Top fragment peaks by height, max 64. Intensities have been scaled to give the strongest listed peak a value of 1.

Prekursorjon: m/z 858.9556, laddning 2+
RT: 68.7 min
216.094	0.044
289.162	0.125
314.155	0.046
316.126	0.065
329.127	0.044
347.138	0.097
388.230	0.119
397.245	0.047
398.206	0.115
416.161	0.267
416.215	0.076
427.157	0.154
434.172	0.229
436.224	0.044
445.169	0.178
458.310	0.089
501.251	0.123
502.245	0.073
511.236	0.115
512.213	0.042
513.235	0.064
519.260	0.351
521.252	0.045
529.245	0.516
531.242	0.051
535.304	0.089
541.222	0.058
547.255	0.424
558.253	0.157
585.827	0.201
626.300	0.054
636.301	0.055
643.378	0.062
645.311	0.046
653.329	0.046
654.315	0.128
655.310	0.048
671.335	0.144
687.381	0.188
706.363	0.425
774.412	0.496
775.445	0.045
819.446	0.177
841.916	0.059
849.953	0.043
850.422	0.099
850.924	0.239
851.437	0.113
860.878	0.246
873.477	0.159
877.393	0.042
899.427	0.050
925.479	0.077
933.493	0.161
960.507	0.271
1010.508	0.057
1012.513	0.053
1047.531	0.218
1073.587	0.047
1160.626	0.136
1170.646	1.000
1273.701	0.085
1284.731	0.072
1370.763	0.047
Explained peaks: 329.127 -> b3-H2O, 347.138 -> b3, 397.245 -> int(PLSV), 416.161 -> b4-H2O, 416.215 -> int(SQSL), 434.172 -> b4, 458.310 -> y4, 519.260 -> a5, 529.245 -> b5-H2O, 547.255 -> b5, 585.827 -> y12 2+, 626.300 -> b6-H2O, 687.381 -> y7, 774.412 -> y8, 849.953 -> parent-H2O 2+, 873.477 -> y9, 925.479 -> b9-H2O, 960.507 -> y10, 1012.513 -> b10-H2O, 1073.587 -> y11, 1170.646 -> y12, 1370.763 -> y14
Plausible peptides: {"MSQSLPLSVSGGDGLLR": 0.99}
Modified residues: none | Chemical formula: C72H125N21O25S | Precursor mass error: +5.3 ppm | Share of listed intensity explained: 52% | Residues whose order the peaks leave open: M1-Q3, G11-D13, G14-R17
Likely also present: NNSELLNNLGNFVNR, charge 2, m/z 859.44; its peaks: 289.162 -> y2, 316.126 -> b3, 388.230 -> y3, 445.169 -> b4, 558.253 -> b5, 671.335 -> b6, 706.363 -> y6, 819.446 -> y7, 899.427 -> b8, 933.493 -> y8, 1047.531 -> y9, 1273.701 -> y11

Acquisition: Species sampled: Adineta vaga. Recorded for this sample: material: whole animal soluble protein extract. The peptides result from digestion with trypsin. Spectrometer: timsTOF Pro.